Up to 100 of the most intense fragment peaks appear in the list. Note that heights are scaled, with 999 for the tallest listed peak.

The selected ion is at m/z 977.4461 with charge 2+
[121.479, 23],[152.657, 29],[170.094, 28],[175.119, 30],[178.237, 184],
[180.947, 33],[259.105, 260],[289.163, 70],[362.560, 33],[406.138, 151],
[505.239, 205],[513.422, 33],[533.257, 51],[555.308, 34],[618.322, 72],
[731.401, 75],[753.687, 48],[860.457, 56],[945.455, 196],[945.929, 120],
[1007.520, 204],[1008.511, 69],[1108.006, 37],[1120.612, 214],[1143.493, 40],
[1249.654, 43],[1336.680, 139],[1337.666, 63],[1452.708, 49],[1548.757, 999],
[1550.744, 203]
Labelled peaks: y1 175.119, y2 289.163, y4 505.239, y5 618.322, y6 731.401, y7 860.457, y8 1007.520, y9 1120.612, y10 1249.654, y11 1336.680, y13 1548.757, b3 259.105, b4 406.138, precursor-CH4SO(2+) 945.455
Peptide candidates:
1) GSNM[Oxidation]PDSELFELISENR (0.99)
Modifications: oxidation on M4; Formula: C81H128N22O32S; Calculated mass: 1952.8786 Da; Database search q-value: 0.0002; Residues whose order the peaks leave open: G1-N3, P5-D6, S14-E15

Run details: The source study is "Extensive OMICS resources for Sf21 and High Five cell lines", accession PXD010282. Species in the dataset: Spodoptera frugiperda and Trichoplusia ni. Conditions of this sample: strain: High Five; material: cells; extract: tryptic peptides, high pH reversed-phase prefractionated; method: MaxQuant Andromeda peak list, HCD FTMS. enzyme=trypsin. Charge deconvolution was applied to those fragments whose charge was readable.